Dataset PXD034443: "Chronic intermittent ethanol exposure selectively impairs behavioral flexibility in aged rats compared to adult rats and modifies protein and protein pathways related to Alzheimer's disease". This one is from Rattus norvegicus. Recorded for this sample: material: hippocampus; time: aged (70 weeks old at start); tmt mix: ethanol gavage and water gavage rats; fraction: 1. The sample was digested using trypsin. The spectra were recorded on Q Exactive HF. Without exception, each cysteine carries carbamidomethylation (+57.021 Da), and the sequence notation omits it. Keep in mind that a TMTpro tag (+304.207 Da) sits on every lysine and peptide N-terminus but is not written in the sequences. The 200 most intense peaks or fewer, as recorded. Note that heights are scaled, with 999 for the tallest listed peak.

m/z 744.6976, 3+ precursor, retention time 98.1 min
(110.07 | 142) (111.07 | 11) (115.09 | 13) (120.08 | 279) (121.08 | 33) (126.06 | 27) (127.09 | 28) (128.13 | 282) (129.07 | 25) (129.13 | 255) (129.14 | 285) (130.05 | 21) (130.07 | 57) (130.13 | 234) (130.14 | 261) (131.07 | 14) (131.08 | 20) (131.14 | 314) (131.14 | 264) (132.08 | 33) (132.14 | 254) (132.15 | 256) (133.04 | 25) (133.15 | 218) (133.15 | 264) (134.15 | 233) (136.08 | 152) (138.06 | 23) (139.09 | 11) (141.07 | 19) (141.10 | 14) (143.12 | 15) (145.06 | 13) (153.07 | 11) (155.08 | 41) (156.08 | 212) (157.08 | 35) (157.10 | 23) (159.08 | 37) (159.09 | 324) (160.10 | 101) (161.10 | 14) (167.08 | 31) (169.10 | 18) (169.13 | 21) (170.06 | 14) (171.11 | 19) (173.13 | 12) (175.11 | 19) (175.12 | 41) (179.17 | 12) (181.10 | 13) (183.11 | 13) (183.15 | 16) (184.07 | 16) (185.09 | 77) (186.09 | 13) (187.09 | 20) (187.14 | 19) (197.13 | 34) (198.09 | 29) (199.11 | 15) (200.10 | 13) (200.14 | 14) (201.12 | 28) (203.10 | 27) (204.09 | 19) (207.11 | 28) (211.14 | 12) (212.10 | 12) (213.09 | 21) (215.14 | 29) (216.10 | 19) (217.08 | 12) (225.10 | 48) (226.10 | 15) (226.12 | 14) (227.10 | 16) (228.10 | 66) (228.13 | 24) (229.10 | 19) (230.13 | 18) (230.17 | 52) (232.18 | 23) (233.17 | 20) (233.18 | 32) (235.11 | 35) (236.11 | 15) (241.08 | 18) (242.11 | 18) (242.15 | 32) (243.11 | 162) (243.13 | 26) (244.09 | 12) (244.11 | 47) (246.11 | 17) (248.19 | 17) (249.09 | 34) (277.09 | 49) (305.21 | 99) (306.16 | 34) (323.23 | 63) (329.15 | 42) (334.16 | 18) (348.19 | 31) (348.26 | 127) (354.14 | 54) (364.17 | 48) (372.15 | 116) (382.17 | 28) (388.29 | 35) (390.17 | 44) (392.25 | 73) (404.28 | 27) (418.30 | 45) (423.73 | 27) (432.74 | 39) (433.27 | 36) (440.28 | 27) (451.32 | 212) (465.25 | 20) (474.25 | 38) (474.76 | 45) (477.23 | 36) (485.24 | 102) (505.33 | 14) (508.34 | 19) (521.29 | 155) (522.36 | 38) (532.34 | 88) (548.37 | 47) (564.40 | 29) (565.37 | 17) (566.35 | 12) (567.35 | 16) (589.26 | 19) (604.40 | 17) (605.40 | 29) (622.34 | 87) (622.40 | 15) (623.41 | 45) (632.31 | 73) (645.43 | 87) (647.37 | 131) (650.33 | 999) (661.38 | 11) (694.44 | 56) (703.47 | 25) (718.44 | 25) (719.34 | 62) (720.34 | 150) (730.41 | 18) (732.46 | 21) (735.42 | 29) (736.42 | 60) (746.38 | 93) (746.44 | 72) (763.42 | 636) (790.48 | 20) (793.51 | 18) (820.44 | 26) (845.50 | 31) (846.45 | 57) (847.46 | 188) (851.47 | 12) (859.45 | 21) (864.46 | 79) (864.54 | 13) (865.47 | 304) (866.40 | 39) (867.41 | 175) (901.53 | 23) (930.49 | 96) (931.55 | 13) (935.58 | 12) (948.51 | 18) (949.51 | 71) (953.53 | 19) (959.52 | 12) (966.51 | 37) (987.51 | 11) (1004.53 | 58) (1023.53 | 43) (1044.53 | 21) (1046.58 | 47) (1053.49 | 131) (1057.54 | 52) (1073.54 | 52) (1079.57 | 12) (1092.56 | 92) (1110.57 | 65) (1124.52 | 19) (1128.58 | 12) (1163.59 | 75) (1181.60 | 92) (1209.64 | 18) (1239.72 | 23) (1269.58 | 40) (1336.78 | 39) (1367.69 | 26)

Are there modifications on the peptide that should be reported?
The answer is no.

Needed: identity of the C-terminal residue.
Residue: histidine (H).

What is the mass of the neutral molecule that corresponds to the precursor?
2231.071 Da, found by subtracting 1.00728 from the m/z and multiplying the difference by 3.

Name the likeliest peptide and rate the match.
SEEITTGSAWFSFLESH
Assignment confidence: 99%

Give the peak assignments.
imm H at 110.07, imm H M+1 at 111.07, imm F at 120.08, imm F M+1 at 121.08, tag reporter at 128.13, tag reporter at 129.13, tag reporter at 129.14, tag reporter at 130.13, tag reporter at 130.14, internal-TG-CO at 131.08, tag reporter at 131.14, tag reporter at 131.14, tag reporter at 132.14, tag reporter at 132.15, tag reporter at 133.15, tag reporter at 133.15, tag reporter at 134.15, internal-TG-H2O at 141.07, internal-GS at 145.06, y1 at 156.08, y1 M+1 at 157.08, internal-TG at 159.08, imm W at 159.09, imm W M+1 at 160.10, imm W M+2 at 161.10, internal-TT-CO at 175.11, internal-TT-H2O at 185.09, internal-IT-CO at 187.14, internal-IT-H2O at 197.13, internal-GSA-H2O at 198.09, internal-TT at 203.10, internal-FS-CO at 207.11, internal-IT at 215.14, internal-GSA at 216.10, internal-ES at 217.08, y2-H2O at 225.10, y2-H2O M+1 at 226.10, internal-TGS-H2O at 228.10, internal-TGS-H2O M+1 at 229.10, internal-FS at 235.11, y2 at 243.11, internal-EI at 243.13, y2 M+1 at 244.11, internal-TGS at 246.11, whole tag at 305.21, internal-WF-CO at 306.16, internal-WF at 334.16, internal-SFL at 348.19, y3-H2O at 354.14, internal-FSF-H2O at 364.17, y3 at 372.15, internal-FSF at 382.17, b1 at 392.25, internal-SFLE at 477.23, y4 at 485.24, b2 at 521.29, a3 at 622.34, y5 at 632.31, b3 at 650.33, y6 at 719.34, a4 at 735.42, b4 at 763.42, b5-H2O at 846.45, b5 at 864.46, y7 at 866.40, b7-H2O at 1004.53

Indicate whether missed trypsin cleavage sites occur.
It has none.

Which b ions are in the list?
b1, b2, b3, b4 and b5.

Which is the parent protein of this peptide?
Astrocytic phosphoprotein PEA-15 (Pea15, Q5U318), residues 36 to 52.